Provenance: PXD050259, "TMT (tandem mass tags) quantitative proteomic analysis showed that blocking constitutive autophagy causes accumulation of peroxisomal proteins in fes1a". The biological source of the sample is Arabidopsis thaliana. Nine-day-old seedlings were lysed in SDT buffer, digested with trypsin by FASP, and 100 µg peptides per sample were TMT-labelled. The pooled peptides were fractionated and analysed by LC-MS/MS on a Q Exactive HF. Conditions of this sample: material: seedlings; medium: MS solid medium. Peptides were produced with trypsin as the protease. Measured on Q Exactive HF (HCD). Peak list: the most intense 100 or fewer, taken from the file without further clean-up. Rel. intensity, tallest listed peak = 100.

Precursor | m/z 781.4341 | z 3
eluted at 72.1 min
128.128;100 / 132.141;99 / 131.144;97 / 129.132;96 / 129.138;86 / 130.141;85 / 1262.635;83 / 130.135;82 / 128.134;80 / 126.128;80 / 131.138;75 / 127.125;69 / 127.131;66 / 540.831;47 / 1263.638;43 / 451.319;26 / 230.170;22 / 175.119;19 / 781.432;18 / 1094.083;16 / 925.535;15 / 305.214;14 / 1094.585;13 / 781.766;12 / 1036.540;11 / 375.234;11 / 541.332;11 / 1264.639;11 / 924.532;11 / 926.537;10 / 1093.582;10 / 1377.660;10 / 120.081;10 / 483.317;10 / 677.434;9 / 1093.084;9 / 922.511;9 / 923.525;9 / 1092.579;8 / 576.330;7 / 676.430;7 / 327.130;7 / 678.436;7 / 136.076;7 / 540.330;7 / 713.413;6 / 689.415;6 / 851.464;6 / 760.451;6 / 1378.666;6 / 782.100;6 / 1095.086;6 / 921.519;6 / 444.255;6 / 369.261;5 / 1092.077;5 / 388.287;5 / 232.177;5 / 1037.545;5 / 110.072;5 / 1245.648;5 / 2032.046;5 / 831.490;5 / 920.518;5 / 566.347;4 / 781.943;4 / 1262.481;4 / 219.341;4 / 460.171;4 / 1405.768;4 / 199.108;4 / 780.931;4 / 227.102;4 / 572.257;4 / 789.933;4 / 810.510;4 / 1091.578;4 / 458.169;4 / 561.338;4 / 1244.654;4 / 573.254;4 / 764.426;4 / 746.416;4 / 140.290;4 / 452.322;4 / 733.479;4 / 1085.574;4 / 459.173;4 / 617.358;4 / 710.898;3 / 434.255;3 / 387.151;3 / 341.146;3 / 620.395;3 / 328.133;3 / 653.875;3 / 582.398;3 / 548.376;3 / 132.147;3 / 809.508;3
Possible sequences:
1. [+304.2071]-K[+304.2071]LDDPENASFLESIR - 99%
Calculated monoisotopic mass: 2341.2775 Da
Precursor error: +1.3 ppm
Intensity explained: 78%
Observed mass: 2341.280 Da
Labelled peaks:
128.13  tag reporter
132.14  tag reporter
131.14  tag reporter
129.13  tag reporter
129.14  tag reporter
130.14  tag reporter
1262.64  y11
130.14  tag reporter
128.13  tag reporter
126.13  tag reporter
131.14  tag reporter
127.13  tag reporter
127.13  tag reporter
540.83  b4^2
1263.64  y11 13C
175.12  y1
781.43  prec^3
305.21  whole tag
781.77  prec^3 13C
1036.54  y9
375.23  y3
541.33  b4^2 13C
1264.64  y11 13C2
1377.66  y12
120.08  immonium F
483.32  b3^2
851.46  y7
1378.67  y12 13C
782.10  prec^3 13C2
369.26  b1^2
1037.55  y9 13C
199.11  PE-28 internal
227.10  PE internal
789.93  b9^2
764.43  y6
746.42  b8^2
617.36  y5
710.90  b7^2
341.15  PEN internal
653.88  b6^2
132.15  tag reporter
Likely interfering peptide: [+304.2071]-EAALAATPSDSPTIFDK[+304.2071]/3 at m/z 781.43, with y1 451.32, y2 566.35, b3 576.33, b4 689.42, y3 713.41, b5 760.45, b6 831.49